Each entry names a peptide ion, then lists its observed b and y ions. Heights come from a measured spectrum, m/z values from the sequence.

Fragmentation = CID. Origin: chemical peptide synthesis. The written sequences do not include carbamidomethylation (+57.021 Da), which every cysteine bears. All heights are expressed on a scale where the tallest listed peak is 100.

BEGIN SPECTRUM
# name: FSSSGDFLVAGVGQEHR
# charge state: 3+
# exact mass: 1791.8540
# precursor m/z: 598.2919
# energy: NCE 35
m/z       Int.      annotation
=============================
175.119   1         y1
221.114   1         y3²⁺
235.108   7         b2
285.143   1         y4²⁺
312.178   1         y2
313.654   1         y5²⁺
322.140   1         b3
363.188   1         y6²⁺
391.699   2         y7²⁺
409.172   1         b4
427.217   2         y8²⁺
441.220   1         y3
466.193   1         b5
476.752   2         y9²⁺
533.294   2         y10²⁺
569.279   1         y4
581.220   5         b6
606.828   2         y11²⁺
626.300   2         y5
664.341   5         y12²⁺
692.852   14        y13²⁺
725.369   1         y6
728.289   1         b7
736.368   15        y14²⁺
779.884   100       y15²⁺
782.390   3         y7
823.400   21        y16²⁺
841.373   1         b8
853.427   1         y8
940.441   1         b9
952.496   1         y9
1011.478  1         b10
1065.580  1         y10
1068.500  1         b11
1167.568  1         b12
1212.648  1         y11
1384.697  1         y13
END SPECTRUM

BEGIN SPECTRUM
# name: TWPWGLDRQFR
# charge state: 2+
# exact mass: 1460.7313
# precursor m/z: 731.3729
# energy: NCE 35
m/z       Int.      annotation
=============================
288.134   6         b2
322.187   3         y2
361.191   2         y5²⁺
385.187   4         b3
446.243   6         y7²⁺
450.246   25        y3
506.754   3         b8²⁺
539.283   5         y8²⁺
570.783   24        b9²⁺
571.266   8         b4
587.809   100       y9²⁺
606.347   73        y4
644.317   4         b10²⁺
680.849   10        y10²⁺
721.374   5         y5
741.372   3         b6
834.458   2         y6
856.399   12        b7
891.480   5         y7
1012.500  5         b8
1077.559  2         y8
1140.558  2         b9
1174.612  7         y9
1287.627  10        b10
1360.691  1         y10
END SPECTRUM

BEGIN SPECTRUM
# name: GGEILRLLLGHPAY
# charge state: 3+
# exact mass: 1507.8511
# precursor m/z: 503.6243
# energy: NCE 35
m/z       Int.      annotation
=============================
182.081   2         y1
244.093   6         b3
244.119   6         y4²⁺
253.118   1         y2
272.629   1         y5²⁺
313.685   4         b6²⁺
329.171   16        y6²⁺
350.171   6         y3
357.177   6         b4
370.227   11        b7²⁺
385.713   6         y7²⁺
426.769   82        b8²⁺
442.255   3         y8²⁺
470.261   8         b5
483.311   67        b9²⁺
487.230   2         y4
511.821   1         b10²⁺
520.306   14        y9²⁺
544.251   62        y5
576.848   57        y10²⁺
580.351   7         b11²⁺
626.362   8         b6
628.877   1         b12²⁺
633.390   24        y11²⁺
657.336   100       y6
664.396   23        b13²⁺
697.911   10        y12²⁺
726.422   1         y13²⁺
739.446   18        b7
770.420   5         y7
852.530   12        b8
883.504   3         y8
965.614   1         b9
1022.636  1         b10
END SPECTRUM